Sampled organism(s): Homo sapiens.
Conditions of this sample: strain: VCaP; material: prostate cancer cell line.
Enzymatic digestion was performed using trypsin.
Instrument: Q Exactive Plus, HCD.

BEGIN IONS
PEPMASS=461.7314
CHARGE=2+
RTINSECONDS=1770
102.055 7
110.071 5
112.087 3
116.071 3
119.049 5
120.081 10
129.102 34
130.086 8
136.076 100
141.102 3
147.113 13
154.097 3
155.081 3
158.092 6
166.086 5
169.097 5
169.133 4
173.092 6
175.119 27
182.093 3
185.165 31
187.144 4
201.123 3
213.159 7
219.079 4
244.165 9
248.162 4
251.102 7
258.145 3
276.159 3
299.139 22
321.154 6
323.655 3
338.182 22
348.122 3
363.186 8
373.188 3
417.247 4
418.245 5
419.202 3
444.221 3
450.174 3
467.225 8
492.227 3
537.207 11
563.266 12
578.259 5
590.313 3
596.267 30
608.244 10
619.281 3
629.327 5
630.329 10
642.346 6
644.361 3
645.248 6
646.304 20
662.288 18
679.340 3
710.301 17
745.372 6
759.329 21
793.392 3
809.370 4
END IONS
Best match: LVM(ox)AESEK
Probability: 99%
Modifications: oxidation on M3 | Calculated monoisotopic mass: 921.4477 Da | Matched intensity: 28% | Observed mass: 921.448 Da | Residues the ladder does not order: none
Peak labels: 102.055 (E immonium) | 129.102 (y1-H2O) | 130.086 (y1-NH3) | 147.113 (y1) | 185.165 (a2) | 213.159 (b2) | 258.145 (y2-H2O) | 276.159 (y2) | 363.186 (y3) | 492.227 (y4) | 563.266 (y5) | 646.304 (y6-CH4SO) | 710.301 (y6) | 745.372 (y7-CH4SO) | 809.370 (y7)